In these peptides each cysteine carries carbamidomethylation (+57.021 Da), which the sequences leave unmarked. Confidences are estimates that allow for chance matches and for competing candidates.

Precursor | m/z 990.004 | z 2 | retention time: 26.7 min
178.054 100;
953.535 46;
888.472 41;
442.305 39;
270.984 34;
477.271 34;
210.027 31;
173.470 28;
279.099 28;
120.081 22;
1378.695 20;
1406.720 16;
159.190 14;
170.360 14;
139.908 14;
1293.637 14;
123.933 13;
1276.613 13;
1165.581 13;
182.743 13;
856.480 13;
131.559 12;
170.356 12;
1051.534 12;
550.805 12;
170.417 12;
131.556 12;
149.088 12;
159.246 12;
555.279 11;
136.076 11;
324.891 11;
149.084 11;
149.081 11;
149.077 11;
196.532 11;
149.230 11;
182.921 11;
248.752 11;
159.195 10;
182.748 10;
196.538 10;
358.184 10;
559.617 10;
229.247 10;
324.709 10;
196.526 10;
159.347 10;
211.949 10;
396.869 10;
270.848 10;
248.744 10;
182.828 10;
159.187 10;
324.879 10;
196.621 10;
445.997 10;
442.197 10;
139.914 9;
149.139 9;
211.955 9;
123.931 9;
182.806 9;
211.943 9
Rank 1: TSIGDVIQNYPETESVVK 0.90
PTMs: none
Explained intensity: 13%
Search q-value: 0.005
Stretches of unproven order: T1-V6, P11-K18
Annotation: 136.076 [immonium Y], 555.279 [b6-18], 888.472 [y8], 1051.534 [y9], 1165.581 [y10], 1276.613 [y11-17], 1293.637 [y11], 1406.720 [y12]

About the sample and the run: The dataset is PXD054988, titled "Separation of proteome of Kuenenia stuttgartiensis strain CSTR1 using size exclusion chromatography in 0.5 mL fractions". Organism: Candidatus Kuenenia stuttgartensis. Cell extract of the anammox bacterium Kuenenia stuttgartiensis strain CSTR1 was separated by size exclusion chromatography into 0.5 mL fractions. Each fraction and the crude extract were analysed by shotgun proteomics to map protein elution profiles. Proteolysis was carried out with trypsin. Acquired on Orbitrap Fusion with HCD.